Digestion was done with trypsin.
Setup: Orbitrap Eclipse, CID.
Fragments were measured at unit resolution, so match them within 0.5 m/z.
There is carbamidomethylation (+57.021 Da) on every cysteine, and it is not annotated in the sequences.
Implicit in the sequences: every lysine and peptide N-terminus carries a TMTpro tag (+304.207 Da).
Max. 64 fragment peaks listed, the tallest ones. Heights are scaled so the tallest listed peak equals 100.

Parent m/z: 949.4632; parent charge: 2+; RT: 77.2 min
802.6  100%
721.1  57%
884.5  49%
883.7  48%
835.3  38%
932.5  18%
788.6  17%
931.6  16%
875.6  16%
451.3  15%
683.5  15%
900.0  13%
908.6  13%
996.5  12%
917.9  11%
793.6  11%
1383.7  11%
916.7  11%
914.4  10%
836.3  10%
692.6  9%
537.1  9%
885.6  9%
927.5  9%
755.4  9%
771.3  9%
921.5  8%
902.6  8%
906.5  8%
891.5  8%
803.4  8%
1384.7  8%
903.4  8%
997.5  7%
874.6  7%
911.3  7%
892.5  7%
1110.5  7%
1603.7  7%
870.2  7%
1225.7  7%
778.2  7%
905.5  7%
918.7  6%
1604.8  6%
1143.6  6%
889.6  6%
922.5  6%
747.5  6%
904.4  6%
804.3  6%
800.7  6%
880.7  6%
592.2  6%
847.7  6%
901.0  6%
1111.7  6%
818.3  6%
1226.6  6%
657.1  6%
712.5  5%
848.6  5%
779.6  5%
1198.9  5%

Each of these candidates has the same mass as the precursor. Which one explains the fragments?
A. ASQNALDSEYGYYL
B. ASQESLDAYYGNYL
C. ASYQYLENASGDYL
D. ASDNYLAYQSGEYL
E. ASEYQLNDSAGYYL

E fits best. Totals of matched b and y ions: 3 for A, 1 for B, 2 for C, 2 for D and 11 for E.

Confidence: 99%
Fragment annotation: y10 (1143.6) | b3 (592.2) | b4 (755.4) | b6 (996.5) | b7 (1110.5) | b8 (1225.7) | b10 (1383.7) | b12 (1603.7) | b7 isotope (1111.7) | b8 isotope (1226.6) | b10 isotope (1384.7) | b12 isotope (1604.8)